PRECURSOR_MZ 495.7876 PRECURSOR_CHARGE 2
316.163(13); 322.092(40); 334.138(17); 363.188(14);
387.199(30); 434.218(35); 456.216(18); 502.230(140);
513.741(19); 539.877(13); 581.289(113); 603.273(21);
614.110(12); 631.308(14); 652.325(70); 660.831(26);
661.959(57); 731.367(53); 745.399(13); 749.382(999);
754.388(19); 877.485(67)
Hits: {"IKPAFADTK": "99%"}
PTMs: none
Error: +6.1 ppm
Source protein: glucan endo-1,3-beta-D-glucosidase (P43SY_010081, A0AAD5LQH1)
Precursor neutral mass: 989.561 Da
Residues the ladder does not order: D7-K9
Annotated peaks: y3 at 363.19, y4 at 434.22, y5 at 581.29, y6 at 652.33, y7 at 749.38, y8 at 877.49, y7-H2O at 731.37, internal-PAF at 316.16, internal-FAD at 334.14, internal-PAFA at 387.20, internal-PAFAD at 502.23, internal-PAFADT at 603.27

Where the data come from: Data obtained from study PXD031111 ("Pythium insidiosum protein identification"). The sample derives from Pythium sp. PV So7. The study profiles the secreted/extracellular proteome (secretome) of the human and animal pathogenic oomycete Pythium insidiosum, strain Pi-S, a clinical isolate. Cell-free culture filtrates from cultures grown at ambient (25 °C) and body (37 °C) temperature were analysed in duplicate to find temperature-responsive secreted proteins. Conditions of this sample: strain: Pi-S; material: cell-free culture filtrate; medium: Sabouraud dextrose broth; time: 7 days; treatment: 37 °C (body temperature). The peptides come from proteins digested with trypsin. What were the spectra measured on? Bruker Daltonics micrOTOF series.